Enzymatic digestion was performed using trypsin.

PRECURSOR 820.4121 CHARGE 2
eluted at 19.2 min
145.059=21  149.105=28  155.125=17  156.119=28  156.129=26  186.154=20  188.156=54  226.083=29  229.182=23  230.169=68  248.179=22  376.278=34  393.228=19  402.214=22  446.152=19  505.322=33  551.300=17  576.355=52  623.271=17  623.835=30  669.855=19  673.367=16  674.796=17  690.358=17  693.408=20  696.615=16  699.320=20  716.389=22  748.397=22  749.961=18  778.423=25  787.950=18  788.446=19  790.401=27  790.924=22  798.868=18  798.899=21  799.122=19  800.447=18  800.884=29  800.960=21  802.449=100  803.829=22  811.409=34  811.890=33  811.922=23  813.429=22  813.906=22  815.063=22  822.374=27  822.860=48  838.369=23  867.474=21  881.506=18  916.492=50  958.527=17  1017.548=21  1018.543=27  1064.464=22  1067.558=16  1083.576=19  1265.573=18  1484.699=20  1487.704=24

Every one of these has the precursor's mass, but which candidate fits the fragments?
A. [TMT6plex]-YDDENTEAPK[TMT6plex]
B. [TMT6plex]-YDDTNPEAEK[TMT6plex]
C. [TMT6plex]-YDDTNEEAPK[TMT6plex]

B, that is, [TMT6plex]-YDDTNPEAEK[TMT6plex]. Matched b and y ions stand at 3 for A, 9 for B and 6 for C.

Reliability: 99%
Assigned peaks:
m/z 802.45: y5
m/z 230.17: intact tag
m/z 576.36: y3
m/z 916.49: y6
m/z 376.28: y1
m/z 811.41: precursor-H2O^2
m/z 505.32: y2
m/z 811.89: precursor-NH3^2
m/z 1018.54: y7 isotope
m/z 838.37: b5
m/z 1064.46: b7
m/z 1017.55: y7
m/z 393.23: b1
m/z 446.15: internal DDTN